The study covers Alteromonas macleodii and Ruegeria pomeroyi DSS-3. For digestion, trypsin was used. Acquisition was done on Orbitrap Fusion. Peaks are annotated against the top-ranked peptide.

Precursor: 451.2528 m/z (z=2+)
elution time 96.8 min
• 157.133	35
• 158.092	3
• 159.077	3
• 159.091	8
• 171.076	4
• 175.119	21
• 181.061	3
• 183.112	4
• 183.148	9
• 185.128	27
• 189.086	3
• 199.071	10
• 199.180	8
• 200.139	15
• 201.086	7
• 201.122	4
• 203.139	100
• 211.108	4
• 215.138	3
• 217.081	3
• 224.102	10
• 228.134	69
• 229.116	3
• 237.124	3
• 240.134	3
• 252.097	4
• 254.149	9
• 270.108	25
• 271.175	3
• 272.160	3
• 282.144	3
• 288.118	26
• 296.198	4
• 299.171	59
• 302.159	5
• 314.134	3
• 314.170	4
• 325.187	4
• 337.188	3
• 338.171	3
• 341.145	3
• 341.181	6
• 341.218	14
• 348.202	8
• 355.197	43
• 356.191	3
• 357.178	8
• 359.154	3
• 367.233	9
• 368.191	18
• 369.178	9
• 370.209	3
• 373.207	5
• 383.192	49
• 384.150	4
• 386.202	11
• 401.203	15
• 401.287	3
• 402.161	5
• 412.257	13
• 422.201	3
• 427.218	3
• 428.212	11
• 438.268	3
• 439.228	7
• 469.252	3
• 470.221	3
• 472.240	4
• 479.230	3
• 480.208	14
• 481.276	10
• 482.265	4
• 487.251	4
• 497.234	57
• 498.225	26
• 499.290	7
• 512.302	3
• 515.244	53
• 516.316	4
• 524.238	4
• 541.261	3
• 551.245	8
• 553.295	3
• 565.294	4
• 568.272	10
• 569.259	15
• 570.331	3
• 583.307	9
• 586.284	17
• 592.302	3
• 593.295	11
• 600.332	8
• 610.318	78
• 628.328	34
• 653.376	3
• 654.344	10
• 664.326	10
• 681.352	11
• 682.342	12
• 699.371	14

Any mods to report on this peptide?
No.

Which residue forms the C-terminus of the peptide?
Alanine, symbol A.

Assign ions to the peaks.
203.14 [y_2], 610.32 [b_6-18], 228.13 [internal-IN], 299.17 [internal-AIN], 497.23 [b_5-18], 515.24 [b_5], 383.19 [b_4-18], 628.33 [b_6], 185.13 [y_2-18], 288.12 [b_3], 270.11 [b_3-18], 401.20 [b_4], 200.14 [internal-IN-28], 341.22 [internal-INL], 699.37 [b_7], 412.26 [internal-AINL], 682.34 [b_7-17], 386.20 [internal-SAIN], 681.35 [b_7-18], 199.07 [b_2-18], 254.15 [internal-SAI-18], 600.33 [a_6], 373.21 [a_4], 487.25 [a_5], 159.08 [internal-SA], 189.09 [a_2], 217.08 [b_2], 272.16 [internal-SAI]

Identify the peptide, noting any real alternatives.
ESAINLALA, probability 99%

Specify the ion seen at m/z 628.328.
The ion b_6 accounts for m/z 628.328: the first 6 residues (ESAINL), charge 1+.